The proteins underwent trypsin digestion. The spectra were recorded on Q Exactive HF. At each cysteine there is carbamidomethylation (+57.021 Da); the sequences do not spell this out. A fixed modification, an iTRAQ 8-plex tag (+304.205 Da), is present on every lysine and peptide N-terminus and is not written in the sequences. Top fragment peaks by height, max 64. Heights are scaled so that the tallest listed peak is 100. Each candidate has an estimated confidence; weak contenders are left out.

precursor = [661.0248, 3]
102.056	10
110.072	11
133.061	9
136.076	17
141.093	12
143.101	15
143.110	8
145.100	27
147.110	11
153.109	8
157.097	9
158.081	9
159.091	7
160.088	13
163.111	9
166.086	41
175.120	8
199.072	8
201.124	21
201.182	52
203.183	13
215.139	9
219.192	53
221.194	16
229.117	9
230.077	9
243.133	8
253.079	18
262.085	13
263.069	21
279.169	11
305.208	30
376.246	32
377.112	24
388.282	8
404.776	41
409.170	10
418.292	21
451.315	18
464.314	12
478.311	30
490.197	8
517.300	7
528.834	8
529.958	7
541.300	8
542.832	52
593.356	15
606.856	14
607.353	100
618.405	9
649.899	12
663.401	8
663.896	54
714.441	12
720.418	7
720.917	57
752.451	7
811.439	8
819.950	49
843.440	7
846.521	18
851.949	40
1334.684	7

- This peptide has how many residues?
  The peptide has 11 residues.

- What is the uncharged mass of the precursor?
  1980.053 Da, calculated as (m/z − 1.00728) × 3.

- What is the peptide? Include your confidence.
  AKFEELNM[Oxidation]DLF
Reliability: secure, 99%

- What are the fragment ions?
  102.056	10 E immonium
110.072	11 ?
133.061	9 ?
136.076	17 ?
141.093	12 ?
143.101	15 ?
143.110	8 ?
145.100	27 ?
147.110	11 ?
153.109	8 ?
157.097	9 ?
158.081	9 ?
159.091	7 ?
160.088	13 ?
163.111	9 ?
166.086	41 y1
175.120	8 ?
199.072	8 ?
201.124	21 ?
201.182	52 ?
203.183	13 ?
215.139	9 ?
219.192	53 ?
221.194	16 ?
229.117	9 ?
230.077	9 ?
243.133	8 ?
253.079	18 ?
262.085	13 ?
263.069	21 ?
279.169	11 y2
305.208	30 ?
376.246	32 b1
377.112	24 int. NM[Oxidation]D
388.282	8 ?
404.776	41 b2++
409.170	10 ?
418.292	21 ?
451.315	18 ?
464.314	12 ?
478.311	30 b3++
490.197	8 int. LNM[Oxidation]D
517.300	7 ?
528.834	8 ?
529.958	7 ?
541.300	8 ?
542.832	52 b4++
593.356	15 ?
606.856	14 ?
607.353	100 b5++
618.405	9 ?
649.899	12 ?
663.401	8 ?
663.896	54 b6++
714.441	12 ?
720.418	7 ?
720.917	57 b7++
752.451	7 ?
811.439	8 ?
819.950	49 ?
843.440	7 b9-NH3++
846.521	18 ?
851.949	40 b9++
1334.684	7 ?

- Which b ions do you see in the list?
  b1, b2, b3, b4, b5, b6, b7 and b9.

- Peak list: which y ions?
  y1 and y2.

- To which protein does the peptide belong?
  Bip (C7M84_015661, A0A423SQ51), residues 325 to 335; it is shared, with other genes numbering 2.